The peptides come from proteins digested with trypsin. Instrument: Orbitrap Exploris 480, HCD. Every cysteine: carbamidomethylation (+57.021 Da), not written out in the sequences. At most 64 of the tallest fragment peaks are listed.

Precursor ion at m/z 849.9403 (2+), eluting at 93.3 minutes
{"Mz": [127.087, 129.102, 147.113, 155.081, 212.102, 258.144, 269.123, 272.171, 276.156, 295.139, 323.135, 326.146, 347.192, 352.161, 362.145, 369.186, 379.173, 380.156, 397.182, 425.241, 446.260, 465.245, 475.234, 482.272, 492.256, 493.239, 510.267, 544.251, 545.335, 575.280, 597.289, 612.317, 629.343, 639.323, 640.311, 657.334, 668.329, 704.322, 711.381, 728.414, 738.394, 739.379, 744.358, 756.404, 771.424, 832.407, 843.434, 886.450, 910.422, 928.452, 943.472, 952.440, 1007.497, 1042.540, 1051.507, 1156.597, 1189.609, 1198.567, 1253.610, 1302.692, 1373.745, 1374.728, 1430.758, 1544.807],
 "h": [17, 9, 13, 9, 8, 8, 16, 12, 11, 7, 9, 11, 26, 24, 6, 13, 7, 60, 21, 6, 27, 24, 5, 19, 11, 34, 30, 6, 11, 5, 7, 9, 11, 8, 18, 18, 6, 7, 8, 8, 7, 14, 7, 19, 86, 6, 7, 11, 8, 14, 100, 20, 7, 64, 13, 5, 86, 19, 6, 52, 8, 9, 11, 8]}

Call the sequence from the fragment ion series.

Precursor: m/z 849.9403; charge: 2+; neutral mass: 1697.866 Da.

y ions: C-terminus first, starting mass water plus a proton (19.018):
y1 147.113: +128.095 = K
y2 276.156: +129.043 = E
y3 347.192: +71.036 = A
y4 446.260: +99.068 = V
y 771.424: +325.164 = a gap of unknown composition
y 886.450: +115.026 = D
y 943.472: +57.022 = G
y 1042.540: +99.068 = V
y 1189.609: +147.069 = F
y 1302.692: +113.083 = L/I
y 1430.758: +128.066 = a gap that could be Q, or A + G
y 1544.807: +114.049 = N
Delta (MH+ - last y): 154.07 = a gap that could be G + P

b series, reading in from the N-terminus, initial value a proton (1.007):
b2 155.081: +154.074 = a gap that could be G + P
b3 269.123: +114.042 = N
b4 326.146: +57.023 = G
b5 397.182: +71.036 = A
b6 510.267: +113.085 = L/I
b7 657.334: +147.067 = F
b8 756.404: +99.070 = V
b10 928.452: +172.048 = a gap that could be D + G
b 1253.610: +325.158 = a gap of unknown composition

So far the sequence reads [gap 154.074]NGALFVGD[gap 325.158]VAEK, with masses in place of the unread parts. Leu and Ile weigh the same, so both are written L.

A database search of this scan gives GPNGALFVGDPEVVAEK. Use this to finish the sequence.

GP accounts for the 154.074 gap (calc. 154.074).
PEV accounts for the 325.158 gap (calc. 325.164).
Peptide mass: 1697.862 Da (calculated).

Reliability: confident
Assigned peaks: a_2 (127.087); y_1-H2O (129.102); y_1 (147.113); b_2 (155.081); int. PN (212.102); y_2-H2O (258.144); b_3 (269.123); y_2 (276.156); b_4 (326.146); y_3 (347.192); a_5 (369.186); b_5-H2O (379.173); b_5-NH3 (380.156); b_5 (397.182); int. PEVV (425.241); y_4 (446.260); a_6 (482.272); b_6-H2O (492.256); b_6-NH3 (493.239); b_6 (510.267); a_7 (629.343); b_7-H2O (639.323); b_7-NH3 (640.311); b_7 (657.334); b_8-H2O (738.394); b_8-NH3 (739.379); b_8 (756.404); y_7 (771.424); y_8 (886.450); b_10 (928.452); y_9 (943.472); b_11-H2O (1007.497); y_10 (1042.540); y_11 (1189.609); b_13 (1253.610); y_12 (1302.692); y_14 (1430.758); y_15 (1544.807)